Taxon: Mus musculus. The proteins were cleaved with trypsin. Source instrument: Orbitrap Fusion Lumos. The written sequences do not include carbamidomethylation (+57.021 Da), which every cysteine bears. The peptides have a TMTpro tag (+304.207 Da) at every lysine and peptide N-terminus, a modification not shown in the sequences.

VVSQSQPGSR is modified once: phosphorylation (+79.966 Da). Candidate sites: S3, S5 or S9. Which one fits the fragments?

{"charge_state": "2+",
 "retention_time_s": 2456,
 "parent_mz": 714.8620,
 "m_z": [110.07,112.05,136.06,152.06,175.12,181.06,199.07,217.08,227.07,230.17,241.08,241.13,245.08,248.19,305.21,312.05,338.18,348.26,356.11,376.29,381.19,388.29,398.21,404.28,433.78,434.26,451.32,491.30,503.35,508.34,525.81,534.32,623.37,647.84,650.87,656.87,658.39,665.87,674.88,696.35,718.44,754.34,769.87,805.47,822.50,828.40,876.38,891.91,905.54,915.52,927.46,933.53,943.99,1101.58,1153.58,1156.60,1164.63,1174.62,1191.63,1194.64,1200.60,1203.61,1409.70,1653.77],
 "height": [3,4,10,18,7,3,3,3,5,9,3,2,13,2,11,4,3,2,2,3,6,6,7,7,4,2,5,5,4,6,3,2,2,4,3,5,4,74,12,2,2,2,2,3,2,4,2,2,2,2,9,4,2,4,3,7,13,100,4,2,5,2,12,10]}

ion(s): b5 at 805.47 and b6 at 933.53 | fits: S9 | does not fit: S5. Supporting ion data: b4 at 718.44, b5 at 805.47 and b6 at 933.53. Fit: S9, not S3. The modified site is S9, giving VVSQSQPGS(ph)R.

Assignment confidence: very high
Ions assigned: 175.12: y1, 305.21: tag ion, 376.29: a1, 398.21: y4-H3PO4, 404.28: b1, 503.35: b2, 665.87: precursor-H3PO4^2, 718.44: b4, 805.47: b5, 828.40: y8-H3PO4, 905.54: a6, 915.52: b6-H2O, 927.46: y9-H3PO4, 933.53: b6